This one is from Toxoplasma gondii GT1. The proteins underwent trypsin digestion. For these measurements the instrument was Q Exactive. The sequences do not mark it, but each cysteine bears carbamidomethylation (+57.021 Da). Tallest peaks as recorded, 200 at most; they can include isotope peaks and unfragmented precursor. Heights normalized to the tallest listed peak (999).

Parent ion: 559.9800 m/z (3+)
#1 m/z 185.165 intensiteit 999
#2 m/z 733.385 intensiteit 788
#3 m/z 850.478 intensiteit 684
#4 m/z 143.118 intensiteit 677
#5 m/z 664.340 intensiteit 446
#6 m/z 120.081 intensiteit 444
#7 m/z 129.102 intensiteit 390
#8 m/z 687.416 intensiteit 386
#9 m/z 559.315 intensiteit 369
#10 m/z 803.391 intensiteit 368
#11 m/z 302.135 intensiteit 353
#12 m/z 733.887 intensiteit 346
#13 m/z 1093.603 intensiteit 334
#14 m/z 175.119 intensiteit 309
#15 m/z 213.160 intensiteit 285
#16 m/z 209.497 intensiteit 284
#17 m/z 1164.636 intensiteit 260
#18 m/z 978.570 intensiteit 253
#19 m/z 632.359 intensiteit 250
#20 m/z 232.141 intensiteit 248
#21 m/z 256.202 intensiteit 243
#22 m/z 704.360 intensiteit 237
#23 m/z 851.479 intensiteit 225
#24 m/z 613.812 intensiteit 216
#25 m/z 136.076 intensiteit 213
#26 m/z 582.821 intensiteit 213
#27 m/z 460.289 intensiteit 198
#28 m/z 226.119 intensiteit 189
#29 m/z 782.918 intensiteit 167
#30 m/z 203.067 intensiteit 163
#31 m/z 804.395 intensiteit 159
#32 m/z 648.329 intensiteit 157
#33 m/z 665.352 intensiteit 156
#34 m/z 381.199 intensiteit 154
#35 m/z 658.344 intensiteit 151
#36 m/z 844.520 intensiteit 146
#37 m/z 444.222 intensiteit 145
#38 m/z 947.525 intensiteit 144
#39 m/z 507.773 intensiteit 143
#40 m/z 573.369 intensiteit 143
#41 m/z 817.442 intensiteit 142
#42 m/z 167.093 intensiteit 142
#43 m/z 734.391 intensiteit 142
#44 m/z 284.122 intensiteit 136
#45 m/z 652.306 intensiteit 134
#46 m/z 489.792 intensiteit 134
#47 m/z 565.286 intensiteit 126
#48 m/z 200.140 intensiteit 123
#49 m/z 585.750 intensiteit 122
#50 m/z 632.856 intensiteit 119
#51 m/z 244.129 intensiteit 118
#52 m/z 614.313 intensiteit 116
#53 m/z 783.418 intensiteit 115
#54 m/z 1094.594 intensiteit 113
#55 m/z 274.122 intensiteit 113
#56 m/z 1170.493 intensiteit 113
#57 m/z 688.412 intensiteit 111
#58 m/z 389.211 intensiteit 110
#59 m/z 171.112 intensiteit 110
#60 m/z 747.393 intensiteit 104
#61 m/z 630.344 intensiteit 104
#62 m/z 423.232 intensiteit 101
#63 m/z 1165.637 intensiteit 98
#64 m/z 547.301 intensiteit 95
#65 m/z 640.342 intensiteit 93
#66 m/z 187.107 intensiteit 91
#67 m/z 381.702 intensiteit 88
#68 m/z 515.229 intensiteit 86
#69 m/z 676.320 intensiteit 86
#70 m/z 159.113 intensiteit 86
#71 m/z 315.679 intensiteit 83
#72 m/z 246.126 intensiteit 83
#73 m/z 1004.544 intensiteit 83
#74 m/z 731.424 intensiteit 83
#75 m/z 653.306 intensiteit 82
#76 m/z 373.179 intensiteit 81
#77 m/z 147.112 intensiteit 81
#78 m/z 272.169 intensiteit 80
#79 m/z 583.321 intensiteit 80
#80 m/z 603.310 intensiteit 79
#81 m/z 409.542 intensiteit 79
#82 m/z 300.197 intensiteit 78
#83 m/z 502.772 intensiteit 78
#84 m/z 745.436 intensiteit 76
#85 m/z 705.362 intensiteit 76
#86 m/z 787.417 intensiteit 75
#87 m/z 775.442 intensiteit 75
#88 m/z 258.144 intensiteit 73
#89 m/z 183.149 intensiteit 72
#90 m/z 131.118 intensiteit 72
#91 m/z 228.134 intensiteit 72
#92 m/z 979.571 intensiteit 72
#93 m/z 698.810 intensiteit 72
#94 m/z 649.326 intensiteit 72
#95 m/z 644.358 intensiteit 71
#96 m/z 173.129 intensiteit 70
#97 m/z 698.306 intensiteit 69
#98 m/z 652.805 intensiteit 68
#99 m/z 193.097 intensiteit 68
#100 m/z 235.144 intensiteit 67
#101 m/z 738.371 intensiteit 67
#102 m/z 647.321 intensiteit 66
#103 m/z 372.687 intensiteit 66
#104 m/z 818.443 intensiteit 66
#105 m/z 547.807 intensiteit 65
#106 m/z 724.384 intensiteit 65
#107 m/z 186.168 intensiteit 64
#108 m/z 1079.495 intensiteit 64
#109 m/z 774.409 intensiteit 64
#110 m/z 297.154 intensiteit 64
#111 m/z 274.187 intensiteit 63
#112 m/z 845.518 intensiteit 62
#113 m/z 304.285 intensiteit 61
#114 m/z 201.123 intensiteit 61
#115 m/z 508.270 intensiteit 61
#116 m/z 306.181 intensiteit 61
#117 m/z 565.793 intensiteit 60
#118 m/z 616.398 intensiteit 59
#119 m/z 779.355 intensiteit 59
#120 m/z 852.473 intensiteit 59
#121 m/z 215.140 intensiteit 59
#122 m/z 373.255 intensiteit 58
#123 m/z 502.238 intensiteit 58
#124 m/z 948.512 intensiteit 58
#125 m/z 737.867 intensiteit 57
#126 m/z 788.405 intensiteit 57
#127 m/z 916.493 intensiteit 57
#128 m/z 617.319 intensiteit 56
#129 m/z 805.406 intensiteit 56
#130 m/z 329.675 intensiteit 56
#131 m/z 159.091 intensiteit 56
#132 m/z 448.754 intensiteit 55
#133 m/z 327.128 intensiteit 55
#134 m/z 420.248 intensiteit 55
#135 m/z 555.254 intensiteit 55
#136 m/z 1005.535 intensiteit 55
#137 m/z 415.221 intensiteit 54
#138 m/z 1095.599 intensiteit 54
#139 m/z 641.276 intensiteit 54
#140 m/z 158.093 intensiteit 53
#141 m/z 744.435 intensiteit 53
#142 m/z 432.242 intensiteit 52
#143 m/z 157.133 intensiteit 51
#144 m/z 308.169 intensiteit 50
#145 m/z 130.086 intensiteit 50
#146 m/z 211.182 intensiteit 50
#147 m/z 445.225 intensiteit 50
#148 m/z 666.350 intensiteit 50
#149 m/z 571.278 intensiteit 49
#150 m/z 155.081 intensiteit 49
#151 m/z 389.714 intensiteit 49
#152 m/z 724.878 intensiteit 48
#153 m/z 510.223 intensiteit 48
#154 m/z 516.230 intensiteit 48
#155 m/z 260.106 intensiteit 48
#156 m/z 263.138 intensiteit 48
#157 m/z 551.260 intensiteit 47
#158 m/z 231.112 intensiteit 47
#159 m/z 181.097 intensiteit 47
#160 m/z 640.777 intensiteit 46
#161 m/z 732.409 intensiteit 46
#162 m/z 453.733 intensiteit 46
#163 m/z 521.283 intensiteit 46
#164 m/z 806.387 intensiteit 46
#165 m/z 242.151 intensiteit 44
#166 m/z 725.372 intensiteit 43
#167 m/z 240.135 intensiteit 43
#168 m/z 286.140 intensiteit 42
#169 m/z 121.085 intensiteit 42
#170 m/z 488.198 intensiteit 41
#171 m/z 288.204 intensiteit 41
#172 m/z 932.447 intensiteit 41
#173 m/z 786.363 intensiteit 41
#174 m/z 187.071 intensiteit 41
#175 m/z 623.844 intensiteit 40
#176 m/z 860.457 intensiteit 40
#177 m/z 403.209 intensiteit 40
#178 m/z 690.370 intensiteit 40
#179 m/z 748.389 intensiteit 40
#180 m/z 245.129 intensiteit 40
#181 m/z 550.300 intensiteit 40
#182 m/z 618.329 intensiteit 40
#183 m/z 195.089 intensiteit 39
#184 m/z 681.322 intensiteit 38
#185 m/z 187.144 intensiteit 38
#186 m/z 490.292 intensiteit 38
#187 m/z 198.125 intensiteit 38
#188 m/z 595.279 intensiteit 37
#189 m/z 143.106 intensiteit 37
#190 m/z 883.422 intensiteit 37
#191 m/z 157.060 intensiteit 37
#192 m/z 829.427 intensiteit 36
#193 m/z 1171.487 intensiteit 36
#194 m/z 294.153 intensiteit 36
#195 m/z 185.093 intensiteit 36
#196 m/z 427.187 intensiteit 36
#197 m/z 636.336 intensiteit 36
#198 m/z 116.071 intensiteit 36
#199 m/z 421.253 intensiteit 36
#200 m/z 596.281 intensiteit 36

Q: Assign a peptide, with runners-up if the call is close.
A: IVSDVADKYNLSVVR (0.99)

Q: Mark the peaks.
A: 185.17 = a2; 733.39 = y13^2; 850.48 = y7; 687.42 = y6; 302.14 = int VSD; 733.89 = y13^2 13C; 1093.60 = y9; 175.12 = y1; 213.16 = b2; 1164.64 = y10; 978.57 = y8; 632.36 = y11^2; 851.48 = y7 13C; 136.08 = immonium Y; 582.82 = y10^2; 460.29 = y4; 782.92 = y14^2; 573.37 = y5; 734.39 = y13^2 13C2; 284.12 = int VSD-18; 489.79 = y8^2; 632.86 = y11^2 13C; 783.42 = y14^2 13C; 1165.64 = y10 13C; 547.30 = y9^2; 583.32 = y10^2 13C; 300.20 = b3; 979.57 = y8 13C; 547.81 = y9^2 13C; 724.38 = y13-18^2; 186.17 = a2 13C; 774.41 = y14-17^2; 274.19 = y2; 373.26 = y3; 415.22 = b4; 158.09 = y1-17; 286.14 = int DVA; 623.84 = y11-17^2; 490.29 = y8^2 13C

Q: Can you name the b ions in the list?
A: b2, b3 and b4.